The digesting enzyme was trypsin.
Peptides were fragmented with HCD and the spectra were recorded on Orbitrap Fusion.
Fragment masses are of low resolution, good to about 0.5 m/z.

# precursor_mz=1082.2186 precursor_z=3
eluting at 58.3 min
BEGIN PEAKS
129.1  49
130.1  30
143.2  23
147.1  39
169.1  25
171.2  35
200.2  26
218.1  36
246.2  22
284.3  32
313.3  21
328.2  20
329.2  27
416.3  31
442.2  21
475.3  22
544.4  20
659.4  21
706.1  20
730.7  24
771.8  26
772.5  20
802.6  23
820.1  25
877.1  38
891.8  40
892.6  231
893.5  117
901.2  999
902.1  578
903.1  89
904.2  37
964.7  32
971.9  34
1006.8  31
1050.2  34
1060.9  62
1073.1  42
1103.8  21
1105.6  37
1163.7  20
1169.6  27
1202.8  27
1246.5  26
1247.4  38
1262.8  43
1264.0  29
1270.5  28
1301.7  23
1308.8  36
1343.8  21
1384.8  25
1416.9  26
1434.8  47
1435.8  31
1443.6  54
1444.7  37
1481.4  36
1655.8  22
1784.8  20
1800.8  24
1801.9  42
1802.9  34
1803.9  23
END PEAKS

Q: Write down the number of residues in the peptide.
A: Residues: 29.

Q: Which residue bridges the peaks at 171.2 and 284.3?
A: With a residue mass of 113.1, leucine or isoleucine (L/I) matches the gap of 113.1.

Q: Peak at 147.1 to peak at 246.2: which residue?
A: Spacing 99.1 -> valine (V), residue mass 99.1.

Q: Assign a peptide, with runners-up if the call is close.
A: AVIESENSAERDQLLENLQEGM[Oxidation]EVKGIVK
Match probability: 0.99

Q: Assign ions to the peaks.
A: 147.1 y1, 246.2 y2, 416.3 y4, 544.4 y5, 772.5 y7, 1105.6 y10, 1308.8 y23^2, 1416.9 y25^2, 1481.4 y26^2, 171.2 b2, 284.3 b3, 901.2 b9, 771.8 b14^2, 1655.8 b15, 1784.8 b16, 892.6 b16^2, 129.1 y1-H2O, 1169.6 b11-NH3, 143.2 a2, 902.1 b9 isotope

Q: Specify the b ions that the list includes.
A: b2, b3, b9, b14, b15 and b16.

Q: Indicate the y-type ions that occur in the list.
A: y1, y2, y4, y5, y7, y10, y23, y25 and y26.